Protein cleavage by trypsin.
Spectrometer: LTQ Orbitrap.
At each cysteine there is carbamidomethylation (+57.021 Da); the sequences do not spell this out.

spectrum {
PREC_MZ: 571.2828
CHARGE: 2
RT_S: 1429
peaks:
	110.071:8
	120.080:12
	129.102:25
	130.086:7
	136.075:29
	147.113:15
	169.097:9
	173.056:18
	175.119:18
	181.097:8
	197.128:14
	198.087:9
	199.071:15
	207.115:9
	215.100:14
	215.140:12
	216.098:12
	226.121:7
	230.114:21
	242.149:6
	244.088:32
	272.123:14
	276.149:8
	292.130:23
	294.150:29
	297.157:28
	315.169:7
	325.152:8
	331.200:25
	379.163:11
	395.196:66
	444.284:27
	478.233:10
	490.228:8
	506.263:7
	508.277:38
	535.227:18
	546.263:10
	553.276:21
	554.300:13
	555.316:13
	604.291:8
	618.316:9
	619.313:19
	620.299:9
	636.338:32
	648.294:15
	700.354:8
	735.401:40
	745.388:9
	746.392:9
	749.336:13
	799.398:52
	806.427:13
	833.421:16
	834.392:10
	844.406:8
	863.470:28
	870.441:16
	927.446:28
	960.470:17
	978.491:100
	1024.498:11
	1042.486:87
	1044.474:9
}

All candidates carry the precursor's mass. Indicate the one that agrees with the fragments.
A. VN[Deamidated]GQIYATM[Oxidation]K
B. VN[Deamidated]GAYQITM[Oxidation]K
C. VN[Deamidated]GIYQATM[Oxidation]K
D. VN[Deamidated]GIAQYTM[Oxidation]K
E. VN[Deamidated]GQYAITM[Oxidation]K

B
Matched b and y fragment ions: 8 for A, 11 for B, 8 for C, 8 for D and 9 for E.

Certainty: 0.99
Peak assignments:
ion	m/z
y1-H2O	129.10
y1-NH3	130.09
imm Y	136.08
y1	147.11
b2	215.10
b3	272.12
internal GAY	292.13
y2	294.15
b4-H2O	325.15
y3	395.20
y4-CH4SO	444.28
internal YQIT	506.26
y4	508.28
y5-H2O	618.32
y5-NH3	619.31
y5	636.34
y6-CH4SO	735.40
y6	799.40
y7	870.44
y8	927.45
y9-CH4SO	978.49
y9	1042.49